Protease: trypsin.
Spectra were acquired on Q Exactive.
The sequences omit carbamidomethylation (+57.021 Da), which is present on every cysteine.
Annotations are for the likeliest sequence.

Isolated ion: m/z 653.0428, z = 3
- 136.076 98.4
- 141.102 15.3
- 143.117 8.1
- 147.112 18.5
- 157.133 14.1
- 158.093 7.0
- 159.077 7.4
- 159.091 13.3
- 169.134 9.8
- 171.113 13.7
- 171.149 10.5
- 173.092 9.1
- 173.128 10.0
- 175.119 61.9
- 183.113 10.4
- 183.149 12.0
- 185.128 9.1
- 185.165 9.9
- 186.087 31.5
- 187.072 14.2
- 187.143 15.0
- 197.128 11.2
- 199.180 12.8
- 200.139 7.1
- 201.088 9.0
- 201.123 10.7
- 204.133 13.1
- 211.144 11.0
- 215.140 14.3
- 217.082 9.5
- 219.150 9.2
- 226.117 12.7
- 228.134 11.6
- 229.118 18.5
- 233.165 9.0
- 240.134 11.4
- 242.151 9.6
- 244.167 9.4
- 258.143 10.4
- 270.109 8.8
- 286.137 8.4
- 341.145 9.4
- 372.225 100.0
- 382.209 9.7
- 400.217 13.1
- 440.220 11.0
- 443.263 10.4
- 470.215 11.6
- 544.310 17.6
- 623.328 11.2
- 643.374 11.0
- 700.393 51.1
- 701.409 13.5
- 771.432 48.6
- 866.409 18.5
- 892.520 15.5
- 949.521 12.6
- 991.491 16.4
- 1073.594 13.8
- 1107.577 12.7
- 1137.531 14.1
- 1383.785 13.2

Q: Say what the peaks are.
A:
136.076 imm(Y)
147.112 y1
157.133 int(IA-CO)
158.093 a2
169.134 int(PV-CO)
173.092 int(TA)
173.128 int(VT-CO)
183.113 int(VT-H2O)
185.128 int(IA)
186.087 b2
187.143 int(IT-CO)
197.128 int(PV)
200.139 int(NI-CO)
201.123 int(VT)
204.133 y2
215.140 int(IT)
226.117 int(PAG)
228.134 int(NI)
240.134 int(APA)
242.151 int(IAG)
258.143 y3-NH3
372.225 y4
382.209 b4-H2O
400.217 b4
443.263 y5
544.310 y6
643.374 y7
700.393 y8
771.432 y9
892.520 b9-H2O
1073.594 b10

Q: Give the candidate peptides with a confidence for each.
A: ANITKPVVSYIAGVTAPAGK - near certain, 99%

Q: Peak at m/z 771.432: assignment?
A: Ion y9 is the peak at m/z 771.432: the last 9 residues (AGVTAPAGK), charge 1+.

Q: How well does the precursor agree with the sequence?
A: That is an error of +1.1 ppm, since the calculated m/z is 653.0421.

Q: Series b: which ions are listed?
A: b2, b4 and b10.